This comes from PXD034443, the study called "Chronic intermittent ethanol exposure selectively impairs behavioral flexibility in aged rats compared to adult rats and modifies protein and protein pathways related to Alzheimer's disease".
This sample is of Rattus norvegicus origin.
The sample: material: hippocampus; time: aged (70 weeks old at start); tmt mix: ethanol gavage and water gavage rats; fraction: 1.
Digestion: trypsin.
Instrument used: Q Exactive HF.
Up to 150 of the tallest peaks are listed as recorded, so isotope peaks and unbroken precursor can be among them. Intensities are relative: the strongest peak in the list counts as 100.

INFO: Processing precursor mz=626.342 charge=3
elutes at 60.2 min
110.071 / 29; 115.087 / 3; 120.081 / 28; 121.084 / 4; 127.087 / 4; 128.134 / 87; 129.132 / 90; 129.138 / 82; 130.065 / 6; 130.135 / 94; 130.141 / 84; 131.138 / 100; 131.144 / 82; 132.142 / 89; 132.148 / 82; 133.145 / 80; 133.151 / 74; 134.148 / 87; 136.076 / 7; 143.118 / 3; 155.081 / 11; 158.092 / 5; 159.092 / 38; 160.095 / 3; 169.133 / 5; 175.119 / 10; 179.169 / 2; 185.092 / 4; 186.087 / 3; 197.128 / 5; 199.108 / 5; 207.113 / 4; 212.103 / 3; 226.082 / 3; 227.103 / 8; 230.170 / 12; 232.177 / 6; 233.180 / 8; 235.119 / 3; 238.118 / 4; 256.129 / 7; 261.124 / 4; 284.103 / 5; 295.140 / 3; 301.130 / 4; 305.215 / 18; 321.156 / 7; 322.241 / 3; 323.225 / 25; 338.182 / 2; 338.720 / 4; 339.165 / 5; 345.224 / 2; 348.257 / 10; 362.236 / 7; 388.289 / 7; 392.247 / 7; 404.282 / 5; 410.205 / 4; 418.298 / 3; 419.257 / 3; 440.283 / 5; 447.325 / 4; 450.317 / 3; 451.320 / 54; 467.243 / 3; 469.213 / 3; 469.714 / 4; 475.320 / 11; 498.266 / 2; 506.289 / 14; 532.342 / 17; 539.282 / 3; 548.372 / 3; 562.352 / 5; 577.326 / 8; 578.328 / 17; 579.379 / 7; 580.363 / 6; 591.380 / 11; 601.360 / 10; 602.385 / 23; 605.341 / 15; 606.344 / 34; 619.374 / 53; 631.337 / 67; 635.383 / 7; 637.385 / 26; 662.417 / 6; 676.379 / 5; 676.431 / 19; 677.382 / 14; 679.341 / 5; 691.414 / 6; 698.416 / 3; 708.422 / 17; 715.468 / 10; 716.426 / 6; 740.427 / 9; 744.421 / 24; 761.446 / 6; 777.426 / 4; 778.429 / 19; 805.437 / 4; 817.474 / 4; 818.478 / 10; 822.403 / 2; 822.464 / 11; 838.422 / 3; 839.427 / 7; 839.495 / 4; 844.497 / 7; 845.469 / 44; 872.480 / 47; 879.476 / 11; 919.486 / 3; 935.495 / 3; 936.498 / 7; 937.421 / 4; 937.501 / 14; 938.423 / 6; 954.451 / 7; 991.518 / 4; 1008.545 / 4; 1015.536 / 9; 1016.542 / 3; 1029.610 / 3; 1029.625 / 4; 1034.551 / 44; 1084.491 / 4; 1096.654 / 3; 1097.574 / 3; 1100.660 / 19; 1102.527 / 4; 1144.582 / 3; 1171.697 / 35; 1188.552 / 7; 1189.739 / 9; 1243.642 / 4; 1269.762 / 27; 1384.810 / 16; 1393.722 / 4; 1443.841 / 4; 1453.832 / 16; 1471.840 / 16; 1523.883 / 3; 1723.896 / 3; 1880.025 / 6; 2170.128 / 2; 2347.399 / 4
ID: [+304.2071]-GLGSPEPGTTAPYLGR (confidence 0.99)
Chemical formula: C77[13C]7H134N20[15N]2O26
Calculated monoisotopic mass: 1876.0015 Da
Explained intensity: 52%
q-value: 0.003
Taxon: Rattus norvegicus
Peak identities:
ion	m/z
y1	175.119
y3	345.224
y5	605.341
y6	676.379
y7	777.426
y9	935.495
b1	362.236
b2	475.320
b3	532.342
b4	619.374
b5	716.426
b6	845.469
y1-NH3	158.092
b4-H2O	601.360
b5-H2O	698.416
a2	447.325
a4	591.380
a6	817.474
immonium Y	136.076
cleaved tag	305.215
tag reporter	128.134
tag reporter	129.132
tag reporter	129.138
tag reporter	130.135
tag reporter	130.141
tag reporter	131.138
tag reporter	131.144
tag reporter	132.142
tag reporter	132.148
tag reporter	133.145
tag reporter	133.151
tag reporter	134.148